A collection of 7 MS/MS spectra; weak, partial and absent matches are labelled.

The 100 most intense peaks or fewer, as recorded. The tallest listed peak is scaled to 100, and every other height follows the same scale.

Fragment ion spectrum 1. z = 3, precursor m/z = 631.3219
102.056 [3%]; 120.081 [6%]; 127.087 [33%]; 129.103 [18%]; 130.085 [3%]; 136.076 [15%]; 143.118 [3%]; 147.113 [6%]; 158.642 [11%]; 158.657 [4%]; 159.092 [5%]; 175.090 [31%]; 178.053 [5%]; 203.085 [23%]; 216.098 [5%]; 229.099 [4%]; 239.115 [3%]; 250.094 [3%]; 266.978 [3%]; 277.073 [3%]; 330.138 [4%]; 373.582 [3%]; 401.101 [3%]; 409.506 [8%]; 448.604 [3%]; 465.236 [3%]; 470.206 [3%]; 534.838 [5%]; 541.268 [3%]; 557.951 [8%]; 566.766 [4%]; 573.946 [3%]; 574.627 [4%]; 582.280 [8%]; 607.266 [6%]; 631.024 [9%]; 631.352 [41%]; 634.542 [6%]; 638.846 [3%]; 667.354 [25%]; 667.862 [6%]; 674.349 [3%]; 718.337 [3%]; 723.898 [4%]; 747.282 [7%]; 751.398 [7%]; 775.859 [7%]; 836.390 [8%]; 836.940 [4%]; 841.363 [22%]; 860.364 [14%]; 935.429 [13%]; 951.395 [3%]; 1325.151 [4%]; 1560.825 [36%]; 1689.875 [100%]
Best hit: AMENIGELKKEIEEMK [90%]
Modifications: none
Cleavages seen: 6 of 15
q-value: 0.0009
Source protein: Probable ATP-dependent RNA helicase DDX46 (DDX46, Q7L014)
Fragment ions: 147.113 y1, 638.846 y10(2+), 667.354 y11(2+), 723.898 y12(2+), 1560.825 y13, 1689.875 y14, 203.085 b2, 129.103 y1-H2O, 130.085 y1-NH3, 175.090 a2, 102.056 immonium E

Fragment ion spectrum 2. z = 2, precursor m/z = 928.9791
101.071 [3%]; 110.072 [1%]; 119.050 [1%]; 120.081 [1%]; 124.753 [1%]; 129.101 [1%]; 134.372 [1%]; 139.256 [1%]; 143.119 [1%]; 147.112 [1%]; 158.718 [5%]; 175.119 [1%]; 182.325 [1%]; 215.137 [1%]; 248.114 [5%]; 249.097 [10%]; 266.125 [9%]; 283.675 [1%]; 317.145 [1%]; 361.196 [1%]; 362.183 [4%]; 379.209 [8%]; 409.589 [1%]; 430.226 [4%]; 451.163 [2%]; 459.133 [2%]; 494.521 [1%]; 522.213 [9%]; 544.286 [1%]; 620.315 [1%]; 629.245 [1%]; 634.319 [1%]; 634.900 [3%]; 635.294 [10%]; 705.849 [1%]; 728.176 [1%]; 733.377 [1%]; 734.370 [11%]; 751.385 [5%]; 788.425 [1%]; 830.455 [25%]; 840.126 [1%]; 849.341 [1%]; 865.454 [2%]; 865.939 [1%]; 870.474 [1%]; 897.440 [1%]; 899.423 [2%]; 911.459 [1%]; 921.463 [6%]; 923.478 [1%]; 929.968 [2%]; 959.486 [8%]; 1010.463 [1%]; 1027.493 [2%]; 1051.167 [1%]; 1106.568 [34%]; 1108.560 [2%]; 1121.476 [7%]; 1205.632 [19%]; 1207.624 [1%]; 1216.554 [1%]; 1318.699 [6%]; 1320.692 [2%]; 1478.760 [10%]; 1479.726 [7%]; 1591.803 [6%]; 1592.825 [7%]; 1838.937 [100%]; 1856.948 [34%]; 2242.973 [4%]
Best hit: QHLC(+57.02)LVFEPLSMNLR [99%]
Modifications: carbamidomethylation on C4
Cleavages seen: 9 of 14
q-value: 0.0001
Source protein: Serine/threonine-protein kinase PRP4 homolog (PRP4K, Q13523)
Fragment ions: 175.119 y1, 620.315 y5, 830.455 y7, 959.486 y8, 1106.568 y9, 1205.632 y10, 1318.699 y11, 1478.760 y12, 1591.803 y13, 266.125 b2, 379.209 b3, 751.385 b6, 1027.493 b8, 248.114 b2-H2O, 249.097 b2-NH3, 361.196 b3-H2O, 362.183 b3-NH3, 522.213 b4-NH3, 634.319 b5-H2O, 635.294 b5-NH3, 733.377 b6-H2O, 734.370 b6-NH3, 1010.463 b8-NH3, 101.071 a1, 1856.948 precursor, 110.072 immonium H, 120.081 immonium F

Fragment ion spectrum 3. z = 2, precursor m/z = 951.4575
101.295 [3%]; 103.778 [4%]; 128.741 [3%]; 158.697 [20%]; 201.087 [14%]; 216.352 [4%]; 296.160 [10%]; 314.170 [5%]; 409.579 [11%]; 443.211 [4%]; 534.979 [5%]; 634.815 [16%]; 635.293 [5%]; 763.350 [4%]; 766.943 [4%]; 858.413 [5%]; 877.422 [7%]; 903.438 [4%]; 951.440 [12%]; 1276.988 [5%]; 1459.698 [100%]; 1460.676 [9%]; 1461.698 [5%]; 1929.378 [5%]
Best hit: EALEPSGENVIQNKESTG [90%]
Modifications: none
Cleavages seen: 5 of 17
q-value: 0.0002
Source protein: Erlin-1 (ERLIN1, O75477)
Fragment ions: 635.293 y6, 763.350 y7, 1459.698 y14, 201.087 b2, 314.170 b3, 443.211 b4, 858.413 y8-H2O, 296.160 b3-H2O

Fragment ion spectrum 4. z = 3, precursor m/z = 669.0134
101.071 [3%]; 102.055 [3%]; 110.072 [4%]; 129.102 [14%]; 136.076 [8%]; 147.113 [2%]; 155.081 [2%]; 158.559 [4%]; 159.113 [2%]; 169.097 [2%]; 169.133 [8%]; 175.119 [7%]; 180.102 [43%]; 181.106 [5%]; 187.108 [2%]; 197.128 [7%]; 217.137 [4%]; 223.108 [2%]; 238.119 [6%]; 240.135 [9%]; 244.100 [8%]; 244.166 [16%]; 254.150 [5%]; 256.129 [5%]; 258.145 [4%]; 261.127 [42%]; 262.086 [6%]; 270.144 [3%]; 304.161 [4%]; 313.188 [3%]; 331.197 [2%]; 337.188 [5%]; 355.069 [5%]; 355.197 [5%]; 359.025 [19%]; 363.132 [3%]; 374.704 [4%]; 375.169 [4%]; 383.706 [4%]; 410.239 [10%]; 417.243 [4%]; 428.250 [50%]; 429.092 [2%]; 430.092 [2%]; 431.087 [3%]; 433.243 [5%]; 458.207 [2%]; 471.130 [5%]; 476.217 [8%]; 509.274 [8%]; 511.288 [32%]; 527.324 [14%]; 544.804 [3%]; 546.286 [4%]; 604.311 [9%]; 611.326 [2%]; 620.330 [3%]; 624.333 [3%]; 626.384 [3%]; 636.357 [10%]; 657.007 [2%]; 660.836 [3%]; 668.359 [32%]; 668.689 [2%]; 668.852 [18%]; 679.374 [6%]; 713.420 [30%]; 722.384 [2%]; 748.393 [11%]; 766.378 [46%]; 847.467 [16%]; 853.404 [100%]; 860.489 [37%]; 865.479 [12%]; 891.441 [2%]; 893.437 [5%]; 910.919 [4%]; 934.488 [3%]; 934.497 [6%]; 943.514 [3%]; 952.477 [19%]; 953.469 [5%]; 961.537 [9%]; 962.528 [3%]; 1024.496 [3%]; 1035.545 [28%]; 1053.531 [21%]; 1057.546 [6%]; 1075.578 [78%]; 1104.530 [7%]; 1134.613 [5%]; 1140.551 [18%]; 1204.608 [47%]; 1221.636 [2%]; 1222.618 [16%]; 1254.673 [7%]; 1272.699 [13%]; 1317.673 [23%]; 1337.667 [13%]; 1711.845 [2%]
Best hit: KEPGVPASVSTVSYGELER [99%]
Modifications: none
Cleavages seen: 14 of 18
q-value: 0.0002
Source protein: Isoform 2 of Myosin-14 (MYH14, Q7Z406-2)
Fragment ions: 175.119 y1, 304.161 y2, 417.243 y3, 546.286 y4, 766.378 y6, 853.404 y7, 952.477 y8, 1053.531 y9, 1140.551 y10, 258.145 b2, 355.197 b3, 511.288 b5, 679.374 b7, 383.706 b8(2+), 865.479 b9, 433.243 b9(2+), 620.330 b13(2+), 375.169 y6-NH3(2+), 240.135 b2-H2O, 337.188 b3-H2O, 169.097 b3-H2O(2+), 748.393 b8-H2O, 374.704 b8-H2O(2+), 847.467 b9-H2O, 934.497 b10-H2O, 1035.545 b11-H2O, 1134.613 b12-H2O, 1221.636 b13-H2O, 1222.618 b13-NH3, 611.326 b13-H2O(2+), 238.119 int. PAS-H2O, 254.150 int. PGV, 256.129 int. PAS, 509.274 int. PGVPAS, 102.055 immonium E, 136.076 immonium Y

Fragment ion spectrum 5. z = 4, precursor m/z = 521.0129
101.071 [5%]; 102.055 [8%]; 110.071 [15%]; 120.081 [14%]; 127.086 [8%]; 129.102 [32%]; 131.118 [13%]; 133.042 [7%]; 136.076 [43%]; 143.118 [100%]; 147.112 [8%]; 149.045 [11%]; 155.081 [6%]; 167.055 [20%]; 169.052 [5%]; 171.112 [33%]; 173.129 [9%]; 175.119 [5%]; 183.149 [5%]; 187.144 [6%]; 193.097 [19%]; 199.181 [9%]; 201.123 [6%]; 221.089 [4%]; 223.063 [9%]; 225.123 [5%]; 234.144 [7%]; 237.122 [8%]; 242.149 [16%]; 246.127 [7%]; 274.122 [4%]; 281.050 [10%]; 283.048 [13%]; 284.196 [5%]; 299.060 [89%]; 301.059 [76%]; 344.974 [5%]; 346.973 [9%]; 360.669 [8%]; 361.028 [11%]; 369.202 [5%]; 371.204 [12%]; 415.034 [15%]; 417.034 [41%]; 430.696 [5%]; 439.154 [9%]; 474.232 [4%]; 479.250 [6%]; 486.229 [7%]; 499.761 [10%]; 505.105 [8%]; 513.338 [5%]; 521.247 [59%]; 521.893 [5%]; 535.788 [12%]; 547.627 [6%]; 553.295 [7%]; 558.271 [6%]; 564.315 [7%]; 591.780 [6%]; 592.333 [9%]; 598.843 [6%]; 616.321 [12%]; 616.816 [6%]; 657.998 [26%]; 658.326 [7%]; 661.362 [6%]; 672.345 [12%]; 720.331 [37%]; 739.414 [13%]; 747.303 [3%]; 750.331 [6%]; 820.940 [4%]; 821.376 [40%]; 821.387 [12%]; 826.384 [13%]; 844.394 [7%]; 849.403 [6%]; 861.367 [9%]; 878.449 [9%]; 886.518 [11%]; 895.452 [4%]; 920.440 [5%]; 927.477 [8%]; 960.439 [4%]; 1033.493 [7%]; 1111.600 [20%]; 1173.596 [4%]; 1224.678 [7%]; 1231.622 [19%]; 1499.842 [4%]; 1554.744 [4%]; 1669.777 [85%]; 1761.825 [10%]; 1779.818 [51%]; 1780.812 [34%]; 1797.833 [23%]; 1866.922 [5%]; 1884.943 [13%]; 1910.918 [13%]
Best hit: GLLQDDAHPTLVTYADHSK [99%]
Modifications: none
Cleavages seen: 13 of 18
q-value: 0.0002
Source protein: N(6)-adenosine-methyltransferase catalytic subunit METTL3 (METTL3, Q86U44)
Fragment ions: 147.112 y1, 234.144 y2, 371.204 y3, 486.229 y4, 720.331 y6, 360.669 y6(2+), 821.376 y7, 920.440 y8, 1231.622 y11, 616.321 y11(2+), 1554.744 y14, 1669.777 y15, 1797.833 y16, 1910.918 y17, 171.112 b2, 284.196 b3, 474.232 b9(2+), 129.102 y1-H2O, 826.384 y15-H2O(2+), 1779.818 y16-H2O, 672.345 b13-H2O(2+), 143.118 a2, 173.129 int. VT-CO, 201.123 int. VT, 242.149 int. LQ, 439.154 int. DDAH, 101.071 immonium Q, 110.071 immonium H, 136.076 immonium Y, 1780.812 y16-H2O M+1

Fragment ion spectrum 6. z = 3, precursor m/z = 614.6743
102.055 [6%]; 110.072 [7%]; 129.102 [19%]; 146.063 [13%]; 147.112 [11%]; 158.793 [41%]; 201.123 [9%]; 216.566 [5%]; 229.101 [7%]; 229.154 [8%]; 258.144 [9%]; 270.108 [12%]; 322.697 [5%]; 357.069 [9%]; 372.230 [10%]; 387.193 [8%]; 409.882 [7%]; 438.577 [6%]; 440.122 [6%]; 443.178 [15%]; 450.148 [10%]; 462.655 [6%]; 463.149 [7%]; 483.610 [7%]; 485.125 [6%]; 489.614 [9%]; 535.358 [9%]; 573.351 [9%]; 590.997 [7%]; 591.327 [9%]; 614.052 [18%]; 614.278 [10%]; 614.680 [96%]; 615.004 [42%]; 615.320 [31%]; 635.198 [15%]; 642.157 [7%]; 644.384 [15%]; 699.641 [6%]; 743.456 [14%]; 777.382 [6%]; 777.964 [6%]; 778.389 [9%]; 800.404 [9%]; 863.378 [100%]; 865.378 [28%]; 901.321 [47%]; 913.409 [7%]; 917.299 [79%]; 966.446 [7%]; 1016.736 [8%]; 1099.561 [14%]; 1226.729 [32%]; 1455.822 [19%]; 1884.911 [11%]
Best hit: ASEVEVKNEIVANVGKR [90%]
Modifications: none
Cleavages seen: 6 of 16
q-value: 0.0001
Source protein: Leucine-rich repeat flightless-interacting protein 1 (LRRFIP1, Q32MZ4)
Fragment ions: 573.351 y5, 644.384 y6, 322.697 y6(2+), 743.456 y7, 372.230 y7(2+), 1455.822 y13, 777.964 y14(2+), 590.997 y16(3+), 387.193 b4, 1099.561 b10, 270.108 b3-H2O, 614.680 precursor(3+), 102.055 immonium E, 591.327 y16(3+) M+1

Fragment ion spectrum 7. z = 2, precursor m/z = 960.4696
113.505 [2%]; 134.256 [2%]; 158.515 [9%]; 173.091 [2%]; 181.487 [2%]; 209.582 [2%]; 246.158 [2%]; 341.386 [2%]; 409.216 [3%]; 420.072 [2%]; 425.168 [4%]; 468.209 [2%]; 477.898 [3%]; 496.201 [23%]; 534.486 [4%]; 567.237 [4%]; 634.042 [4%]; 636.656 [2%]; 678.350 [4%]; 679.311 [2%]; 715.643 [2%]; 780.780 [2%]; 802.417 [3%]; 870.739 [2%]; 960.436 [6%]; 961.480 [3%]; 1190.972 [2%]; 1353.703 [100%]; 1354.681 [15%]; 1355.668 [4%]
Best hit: (-17.03)-QSEPAAPPLEVSEEQVAR [60%]
Fragment ions: 246.158 y2, 1353.703 y12, 425.168 b4, 496.201 b5, 567.237 b6, 468.209 a5

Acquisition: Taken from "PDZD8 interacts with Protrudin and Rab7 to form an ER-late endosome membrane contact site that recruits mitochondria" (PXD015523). The material is from Homo sapiens. DSP-crosslinked HCT116 lysates; antibody pull-down on protein G magnetic beads, on-column trypsin digestion, C18 StageTips; 50 cm PepMap column, 140 min gradient, Q Exactive Plus, data-dependent top-10 HCD; MaxQuant/Andromeda peak lists. Peptides were generated by digestion with trypsin. Acquisition was done on Q Exactive Plus. Fragments with a clear isotope pattern were recalculated as singly charged ions.